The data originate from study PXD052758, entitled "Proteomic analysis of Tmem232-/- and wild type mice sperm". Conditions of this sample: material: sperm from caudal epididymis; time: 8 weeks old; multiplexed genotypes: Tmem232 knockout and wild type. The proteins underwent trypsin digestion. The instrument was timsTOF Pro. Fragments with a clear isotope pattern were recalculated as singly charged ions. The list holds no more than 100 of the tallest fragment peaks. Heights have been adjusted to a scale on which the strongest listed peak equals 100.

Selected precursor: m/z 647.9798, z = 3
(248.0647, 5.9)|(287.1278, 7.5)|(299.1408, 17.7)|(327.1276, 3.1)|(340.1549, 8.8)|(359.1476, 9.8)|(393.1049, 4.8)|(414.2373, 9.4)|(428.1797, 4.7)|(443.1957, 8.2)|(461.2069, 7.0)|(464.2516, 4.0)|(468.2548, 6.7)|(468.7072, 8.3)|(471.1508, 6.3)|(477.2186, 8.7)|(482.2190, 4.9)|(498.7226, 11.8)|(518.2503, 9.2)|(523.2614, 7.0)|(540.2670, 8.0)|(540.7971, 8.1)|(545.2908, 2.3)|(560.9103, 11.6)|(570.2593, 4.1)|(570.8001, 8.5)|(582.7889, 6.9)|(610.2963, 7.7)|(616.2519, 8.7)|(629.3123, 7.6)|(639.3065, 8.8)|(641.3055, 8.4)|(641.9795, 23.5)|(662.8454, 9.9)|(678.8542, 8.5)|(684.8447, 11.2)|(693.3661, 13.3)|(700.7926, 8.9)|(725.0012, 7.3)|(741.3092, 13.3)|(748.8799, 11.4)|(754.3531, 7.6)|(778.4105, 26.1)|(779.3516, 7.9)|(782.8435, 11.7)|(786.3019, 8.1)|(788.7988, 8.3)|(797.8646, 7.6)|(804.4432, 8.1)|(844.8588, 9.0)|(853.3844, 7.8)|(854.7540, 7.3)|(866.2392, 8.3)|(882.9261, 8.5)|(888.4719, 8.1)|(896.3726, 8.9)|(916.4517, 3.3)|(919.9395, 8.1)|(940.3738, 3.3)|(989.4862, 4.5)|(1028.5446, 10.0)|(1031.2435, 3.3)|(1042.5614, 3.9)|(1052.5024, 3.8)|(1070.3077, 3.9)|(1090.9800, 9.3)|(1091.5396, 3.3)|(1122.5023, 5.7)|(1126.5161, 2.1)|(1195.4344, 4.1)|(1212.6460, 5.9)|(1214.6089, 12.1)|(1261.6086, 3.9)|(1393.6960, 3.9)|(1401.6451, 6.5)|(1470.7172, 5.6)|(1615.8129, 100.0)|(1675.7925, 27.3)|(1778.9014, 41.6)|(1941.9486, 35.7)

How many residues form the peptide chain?
Residues: 16.

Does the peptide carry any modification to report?
No.

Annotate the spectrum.
464.2516: y4, 778.4105: y7 +LNS, 1028.5446: y9 +HI, 693.3661: y12 2+ +QTQ, 1615.8129: y14 +TE, 1778.9014: y15 +Y, 327.1276: b2 +YY, 428.1797: b3 +T, 639.3065: b10 2+, 684.8447: y12-NH3 2+, 748.8799: y13-H2O 2+, 896.3726: b7-H2O, 299.1408: a2, 641.9795: prec-H2O 3+

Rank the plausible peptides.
{"YYTEQTQHILNSMVSK": "very strong"}

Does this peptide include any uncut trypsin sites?
No.